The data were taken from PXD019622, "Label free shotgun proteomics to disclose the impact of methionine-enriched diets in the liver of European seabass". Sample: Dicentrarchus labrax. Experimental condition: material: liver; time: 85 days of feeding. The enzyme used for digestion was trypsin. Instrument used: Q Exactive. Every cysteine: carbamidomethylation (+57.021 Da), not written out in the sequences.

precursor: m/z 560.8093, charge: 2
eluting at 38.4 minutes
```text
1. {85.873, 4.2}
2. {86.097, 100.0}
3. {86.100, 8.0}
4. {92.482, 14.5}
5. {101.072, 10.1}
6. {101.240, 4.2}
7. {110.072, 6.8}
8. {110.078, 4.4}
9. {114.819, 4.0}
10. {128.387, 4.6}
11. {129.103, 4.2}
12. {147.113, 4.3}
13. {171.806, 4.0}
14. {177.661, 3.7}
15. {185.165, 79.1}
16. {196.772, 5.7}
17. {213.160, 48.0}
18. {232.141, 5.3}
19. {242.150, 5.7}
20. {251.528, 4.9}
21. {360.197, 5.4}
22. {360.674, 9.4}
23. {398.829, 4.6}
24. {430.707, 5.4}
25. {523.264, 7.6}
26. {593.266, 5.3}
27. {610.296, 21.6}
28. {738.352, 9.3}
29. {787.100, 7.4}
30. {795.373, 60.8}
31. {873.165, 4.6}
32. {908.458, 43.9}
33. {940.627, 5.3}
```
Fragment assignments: 232.141 y2, 360.197 y3, 523.264 y4, 610.296 y5, 738.352 y6, 795.373 y7, 908.458 y8, 213.160 b2, 593.266 y5-17, 360.674 y6-18^2, 185.165 a2, 86.097 imm(L/I), 101.072 imm(Q)
Putative IDs: {"IVIGQSYQGR": 0.99}
Molecular formula: C49H81N15O15
Precursor error: +0.3 ppm
Bond coverage: 7 of 9
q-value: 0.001
Organism: Dicentrarchus labrax